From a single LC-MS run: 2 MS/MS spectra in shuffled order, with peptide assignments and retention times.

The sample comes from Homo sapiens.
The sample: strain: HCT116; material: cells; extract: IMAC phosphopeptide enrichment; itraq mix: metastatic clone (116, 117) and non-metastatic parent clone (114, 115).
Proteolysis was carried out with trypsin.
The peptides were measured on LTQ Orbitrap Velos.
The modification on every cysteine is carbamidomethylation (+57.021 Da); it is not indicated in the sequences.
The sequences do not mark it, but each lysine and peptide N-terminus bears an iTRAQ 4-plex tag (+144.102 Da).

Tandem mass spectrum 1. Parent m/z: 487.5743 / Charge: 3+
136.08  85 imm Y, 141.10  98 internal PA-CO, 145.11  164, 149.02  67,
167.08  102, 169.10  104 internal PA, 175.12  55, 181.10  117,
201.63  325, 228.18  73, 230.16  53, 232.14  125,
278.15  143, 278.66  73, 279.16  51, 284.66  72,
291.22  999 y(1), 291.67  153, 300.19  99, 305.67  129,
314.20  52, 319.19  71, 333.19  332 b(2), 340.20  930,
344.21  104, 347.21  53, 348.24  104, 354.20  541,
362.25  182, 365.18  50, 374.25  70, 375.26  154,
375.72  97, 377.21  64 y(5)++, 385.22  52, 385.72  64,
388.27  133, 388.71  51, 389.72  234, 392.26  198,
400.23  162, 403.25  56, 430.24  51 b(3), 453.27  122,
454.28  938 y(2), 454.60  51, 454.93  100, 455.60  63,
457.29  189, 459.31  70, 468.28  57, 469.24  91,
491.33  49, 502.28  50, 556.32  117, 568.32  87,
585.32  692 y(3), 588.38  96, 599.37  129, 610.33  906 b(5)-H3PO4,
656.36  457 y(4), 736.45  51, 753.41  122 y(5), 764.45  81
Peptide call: TSPPT[Phospho]PAMYK
Reliability: almost certain
RT: 46.4 min

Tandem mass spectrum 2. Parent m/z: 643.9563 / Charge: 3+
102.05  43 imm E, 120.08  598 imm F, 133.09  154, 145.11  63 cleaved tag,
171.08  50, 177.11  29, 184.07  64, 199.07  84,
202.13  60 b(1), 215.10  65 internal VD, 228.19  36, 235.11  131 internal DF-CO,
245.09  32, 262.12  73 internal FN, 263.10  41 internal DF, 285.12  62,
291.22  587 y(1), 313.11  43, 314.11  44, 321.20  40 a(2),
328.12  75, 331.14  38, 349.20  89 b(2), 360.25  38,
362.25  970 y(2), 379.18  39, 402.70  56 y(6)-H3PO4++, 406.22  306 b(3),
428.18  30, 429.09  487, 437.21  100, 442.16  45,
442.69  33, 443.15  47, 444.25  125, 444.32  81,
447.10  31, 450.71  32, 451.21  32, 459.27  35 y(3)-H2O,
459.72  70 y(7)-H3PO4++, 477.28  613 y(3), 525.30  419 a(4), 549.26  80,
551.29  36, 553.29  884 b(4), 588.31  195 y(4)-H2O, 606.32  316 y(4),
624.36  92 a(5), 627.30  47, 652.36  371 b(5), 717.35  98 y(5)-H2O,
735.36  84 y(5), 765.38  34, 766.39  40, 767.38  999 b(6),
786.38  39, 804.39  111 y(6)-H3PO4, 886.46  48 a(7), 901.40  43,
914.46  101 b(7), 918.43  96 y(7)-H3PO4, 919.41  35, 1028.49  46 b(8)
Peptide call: GFGFVDFNS[Phospho]EEDAK
Reliability: almost certain
RT: 104.0 min